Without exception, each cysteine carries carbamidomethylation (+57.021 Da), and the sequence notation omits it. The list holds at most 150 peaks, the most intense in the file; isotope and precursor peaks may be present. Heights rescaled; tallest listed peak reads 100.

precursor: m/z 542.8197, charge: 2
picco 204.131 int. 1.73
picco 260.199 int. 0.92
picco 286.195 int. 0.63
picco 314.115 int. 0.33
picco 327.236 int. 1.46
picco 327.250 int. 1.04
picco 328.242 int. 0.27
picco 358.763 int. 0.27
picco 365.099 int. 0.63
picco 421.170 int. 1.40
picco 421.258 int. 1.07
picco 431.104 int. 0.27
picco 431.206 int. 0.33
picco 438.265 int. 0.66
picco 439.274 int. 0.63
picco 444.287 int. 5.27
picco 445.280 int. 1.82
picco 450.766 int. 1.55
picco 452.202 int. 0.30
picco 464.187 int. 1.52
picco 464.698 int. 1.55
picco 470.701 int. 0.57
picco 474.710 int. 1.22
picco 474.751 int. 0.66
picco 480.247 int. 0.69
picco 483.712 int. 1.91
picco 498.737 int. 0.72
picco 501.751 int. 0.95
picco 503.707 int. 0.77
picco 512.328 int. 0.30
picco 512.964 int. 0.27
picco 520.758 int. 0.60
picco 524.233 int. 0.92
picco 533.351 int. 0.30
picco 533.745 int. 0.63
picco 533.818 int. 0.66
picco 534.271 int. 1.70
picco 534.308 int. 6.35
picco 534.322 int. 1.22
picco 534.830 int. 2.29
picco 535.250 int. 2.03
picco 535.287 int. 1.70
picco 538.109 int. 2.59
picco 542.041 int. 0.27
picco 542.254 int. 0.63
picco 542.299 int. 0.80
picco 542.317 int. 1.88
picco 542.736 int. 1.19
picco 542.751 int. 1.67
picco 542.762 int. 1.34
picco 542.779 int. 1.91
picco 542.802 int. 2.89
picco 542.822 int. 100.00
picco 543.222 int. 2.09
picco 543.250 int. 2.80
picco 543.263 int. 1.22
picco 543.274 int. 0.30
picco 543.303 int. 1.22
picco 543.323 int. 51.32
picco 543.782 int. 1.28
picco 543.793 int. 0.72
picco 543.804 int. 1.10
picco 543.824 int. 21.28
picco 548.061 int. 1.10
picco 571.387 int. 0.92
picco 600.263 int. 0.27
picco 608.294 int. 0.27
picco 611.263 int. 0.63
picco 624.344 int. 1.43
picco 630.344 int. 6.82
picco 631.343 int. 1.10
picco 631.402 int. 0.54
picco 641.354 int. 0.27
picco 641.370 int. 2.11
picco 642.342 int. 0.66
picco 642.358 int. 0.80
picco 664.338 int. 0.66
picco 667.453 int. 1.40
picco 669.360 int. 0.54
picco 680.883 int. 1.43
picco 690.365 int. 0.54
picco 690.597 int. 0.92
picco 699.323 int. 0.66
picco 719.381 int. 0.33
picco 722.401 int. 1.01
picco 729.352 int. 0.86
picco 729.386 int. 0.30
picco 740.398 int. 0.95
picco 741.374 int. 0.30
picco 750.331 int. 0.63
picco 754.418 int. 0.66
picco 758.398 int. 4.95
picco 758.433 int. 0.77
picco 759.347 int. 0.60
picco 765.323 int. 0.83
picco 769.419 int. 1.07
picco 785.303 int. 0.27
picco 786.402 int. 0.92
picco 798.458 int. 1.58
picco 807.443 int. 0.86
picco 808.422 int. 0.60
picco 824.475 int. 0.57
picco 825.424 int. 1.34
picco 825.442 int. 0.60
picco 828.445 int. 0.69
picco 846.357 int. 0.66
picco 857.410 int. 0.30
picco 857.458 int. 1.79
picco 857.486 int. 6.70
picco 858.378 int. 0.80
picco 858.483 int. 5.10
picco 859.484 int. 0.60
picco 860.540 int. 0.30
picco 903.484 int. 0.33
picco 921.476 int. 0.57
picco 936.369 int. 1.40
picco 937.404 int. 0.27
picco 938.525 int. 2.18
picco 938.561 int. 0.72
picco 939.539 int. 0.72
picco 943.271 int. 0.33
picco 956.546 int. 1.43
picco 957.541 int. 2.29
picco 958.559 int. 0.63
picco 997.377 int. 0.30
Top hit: KVVQGEPSLK, probability 99%
Modifications: none; Chemical formula: C48H85N13O15; Precursor error: -3.6 ppm; Explained intensity: 47%; Backbone bonds with an ion: 8 of 9; Organism: Bos taurus; Precursor neutral mass: 1083.625 Da; Stretches of unproven order: P7-S8
Assigned peaks:
* 260.199 = y2
* 327.236 = b3
* 328.242 = b3 iso1
* 438.265 = b4-NH3
* 444.287 = y4
* 512.328 = b5
* 533.818 = prec-H2O++
* 534.308 = prec-NH3++
* 542.822 = prec++
* 624.344 = b6-NH3
* 630.344 = y6
* 631.343 = y6 iso1
* 641.354 = b6
* 740.398 = y7-H2O
* 741.374 = y7-NH3
* 758.398 = y7
* 807.443 = b8-H2O
* 808.422 = b8-NH3
* 825.442 = b8
* 857.486 = y8
* 858.483 = y8 iso1
* 859.484 = y8 iso2
* 938.525 = b9
* 956.546 = y9

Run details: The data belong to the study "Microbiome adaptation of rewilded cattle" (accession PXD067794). Sample: Bos taurus. Conditions of this sample: material: feces; setting: rewilded free-ranging herd, forest and coastal foraging; extract: microbial cell protein, in-gel tryptic digest. The proteins underwent trypsin digestion. These spectra were measured on timsTOF Pro.